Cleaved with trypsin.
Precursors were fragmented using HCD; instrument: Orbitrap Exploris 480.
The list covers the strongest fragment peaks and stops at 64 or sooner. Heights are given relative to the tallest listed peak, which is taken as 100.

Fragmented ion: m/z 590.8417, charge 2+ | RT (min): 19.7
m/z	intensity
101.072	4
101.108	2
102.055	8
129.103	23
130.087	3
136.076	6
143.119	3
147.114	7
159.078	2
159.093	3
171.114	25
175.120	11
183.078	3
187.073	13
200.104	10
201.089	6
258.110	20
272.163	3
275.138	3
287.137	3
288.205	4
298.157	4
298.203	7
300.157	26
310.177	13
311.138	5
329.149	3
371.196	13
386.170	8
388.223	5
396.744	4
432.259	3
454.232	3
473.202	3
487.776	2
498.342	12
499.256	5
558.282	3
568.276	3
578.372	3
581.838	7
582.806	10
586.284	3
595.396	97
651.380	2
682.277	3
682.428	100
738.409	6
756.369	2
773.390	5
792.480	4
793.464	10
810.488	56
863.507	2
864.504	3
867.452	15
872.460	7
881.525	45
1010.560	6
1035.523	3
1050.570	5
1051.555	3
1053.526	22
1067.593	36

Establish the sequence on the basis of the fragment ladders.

For the precursor at m/z 590.8417 in charge state 2+, the neutral mass is 1179.669 Da.

Start at 19.018 (water plus a proton) and follow the y series from the C-terminus:
y1 175.120: +156.102 = R
y2 288.205: +113.085 = L/I
y4 498.342: +210.137 = maybe L/I + P; order not shown
y5 595.396: +97.054 = P
y6 682.428: +87.032 = S
y7 810.488: +128.060 = Q
y8 881.525: +71.037 = A
y9 1010.560: +129.035 = E
y10 1067.593: +57.033 = G
MH+ - last y ion: 113.08 = L/I

b series, reading in from the N-terminus, initial value a proton (1.007):
b2 171.114: +170.107 = maybe A + V, or G + L/I; order not shown
b3 300.157: +129.043 = E
b4 371.196: +71.039 = A
b5 499.256: +128.060 = Q
b6 586.284: +87.028 = S

That gives LGEAQSP<gap 210.137>LR; these steps do not settle the rest. L = Leu or Ile.

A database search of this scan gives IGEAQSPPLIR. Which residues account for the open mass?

- PL: calculated 210.137, observed 210.137
The peptide's calculated mass is 1179.661 Da.

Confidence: 99%
Matched peaks:
  101.072 Imm-Q
  102.055 Imm-E
  143.119 a2
  159.078 internal GE-28
  171.114 b2
  175.120 y1
  183.078 internal EA-18
  187.073 internal GE
  200.104 internal AQ
  201.089 internal EA
  258.110 internal GEA
  272.163 a3
  287.137 internal AQS
  288.205 y2
  298.203 y5^2+
  300.157 b3
  311.138 internal EAQ-18
  329.149 internal EAQ
  371.196 b4
  386.170 internal GEAQ
  396.744 y7-18^2+
  432.259 y8-18^2+
  498.342 y4
  499.256 b5
  568.276 b6-18
  578.372 y5-17
  581.838 parent-18^2+
  586.284 b6
  595.396 y5
  682.428 y6
  792.480 y7-18
  793.464 y7-17
  810.488 y7
  863.507 y8-18
  864.504 y8-17
  881.525 y8
  1010.560 y9
  1050.570 y10-17
  1067.593 y10
Probable second peptide in the scan: KWESELVYK [z=2] - y1 147.114, y2 310.177, y6 738.409, b6 773.390, y7 867.452, b7 872.460, b8 1035.523, y8 1053.526